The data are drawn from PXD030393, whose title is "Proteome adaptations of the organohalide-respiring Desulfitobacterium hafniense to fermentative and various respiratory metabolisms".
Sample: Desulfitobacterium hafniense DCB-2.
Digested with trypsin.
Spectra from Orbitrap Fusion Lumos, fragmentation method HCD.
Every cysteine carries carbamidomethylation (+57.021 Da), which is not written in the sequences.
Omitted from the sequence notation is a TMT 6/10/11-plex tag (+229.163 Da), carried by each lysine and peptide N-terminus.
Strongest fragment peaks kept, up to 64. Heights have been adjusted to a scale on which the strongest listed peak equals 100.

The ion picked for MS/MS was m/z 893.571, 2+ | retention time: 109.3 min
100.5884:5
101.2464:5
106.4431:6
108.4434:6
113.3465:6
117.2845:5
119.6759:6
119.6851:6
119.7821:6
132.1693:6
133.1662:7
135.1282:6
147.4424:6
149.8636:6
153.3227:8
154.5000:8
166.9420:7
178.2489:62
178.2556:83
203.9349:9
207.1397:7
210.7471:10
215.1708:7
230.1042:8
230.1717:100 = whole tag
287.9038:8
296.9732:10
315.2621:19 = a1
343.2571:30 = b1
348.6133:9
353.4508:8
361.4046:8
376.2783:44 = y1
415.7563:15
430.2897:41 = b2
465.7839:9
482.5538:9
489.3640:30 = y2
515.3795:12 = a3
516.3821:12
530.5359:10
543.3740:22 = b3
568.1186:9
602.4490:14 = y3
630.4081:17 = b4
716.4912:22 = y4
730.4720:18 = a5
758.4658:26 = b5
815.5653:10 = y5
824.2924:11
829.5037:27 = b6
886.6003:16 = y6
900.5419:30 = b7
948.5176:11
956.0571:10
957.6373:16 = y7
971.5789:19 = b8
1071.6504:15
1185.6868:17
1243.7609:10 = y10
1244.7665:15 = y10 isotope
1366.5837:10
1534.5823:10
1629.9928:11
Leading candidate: LSLSQAAAVNLLK
Confidence in the match: near certain, 99%
Also possible: n/a
Calculated monoisotopic mass: 1785.1130 Da; Bond coverage: 12 of 12; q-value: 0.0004; Protein match: Putative transcriptional regulator (Dhaf_4703, B8FXU7)